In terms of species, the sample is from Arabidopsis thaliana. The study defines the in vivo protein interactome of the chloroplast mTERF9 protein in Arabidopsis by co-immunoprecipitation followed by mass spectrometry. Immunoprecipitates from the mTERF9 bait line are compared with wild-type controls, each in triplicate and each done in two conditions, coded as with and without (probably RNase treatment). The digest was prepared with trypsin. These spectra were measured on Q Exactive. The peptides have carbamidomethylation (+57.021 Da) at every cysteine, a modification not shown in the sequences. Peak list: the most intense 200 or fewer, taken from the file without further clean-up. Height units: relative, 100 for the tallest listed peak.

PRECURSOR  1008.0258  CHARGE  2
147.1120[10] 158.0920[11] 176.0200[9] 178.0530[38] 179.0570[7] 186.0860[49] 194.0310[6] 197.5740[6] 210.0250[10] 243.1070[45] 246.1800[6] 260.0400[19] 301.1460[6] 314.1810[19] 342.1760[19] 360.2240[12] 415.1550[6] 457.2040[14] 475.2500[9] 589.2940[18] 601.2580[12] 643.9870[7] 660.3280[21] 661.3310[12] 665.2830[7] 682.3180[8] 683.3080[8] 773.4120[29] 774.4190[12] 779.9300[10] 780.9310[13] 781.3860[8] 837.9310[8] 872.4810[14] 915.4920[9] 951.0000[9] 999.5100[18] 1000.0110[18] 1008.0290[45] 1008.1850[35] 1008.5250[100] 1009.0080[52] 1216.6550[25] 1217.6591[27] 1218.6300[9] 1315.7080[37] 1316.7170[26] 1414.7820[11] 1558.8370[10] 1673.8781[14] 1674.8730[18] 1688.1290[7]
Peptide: NAGVN[+0.9840]GSVVSEKVLANDNVK, very high
Molecular formula: C84H143N25O32; Calculated mass: 2014.0331 Da; Mass error: +2.0 ppm; Share of listed intensity explained: 60%; Measured neutral mass: 2014.037 Da
Peak annotations:
* 147.1120 = y1
* 158.0920 = a2
* 186.0860 = b2
* 243.1070 = b3
* 246.1800 = y2
* 314.1810 = a4
* 342.1760 = b4
* 360.2240 = y3
* 415.1550 = int(ANDN)
* 457.2040 = b5
* 475.2500 = y4
* 589.2940 = y5
* 601.2580 = b7
* 660.3280 = y6
* 661.3310 = y6 13C
* 682.3180 = b8-H2O
* 683.3080 = b8-NH3
* 773.4120 = y7
* 774.4190 = y7 13C
* 779.9300 = y15++
* 781.3860 = b9-H2O
* 872.4810 = y8
* 915.4920 = y18++
* 951.0000 = y19++
* 999.5100 = precursor-NH3++
* 1000.0110 = precursor-NH3++ 13C
* 1216.6550 = y11
* 1217.6591 = y11 13C
* 1315.7080 = y12
* 1316.7170 = y12 13C
* 1414.7820 = y13
* 1558.8370 = y15
* 1673.8781 = y16
* 1674.8730 = y16 13C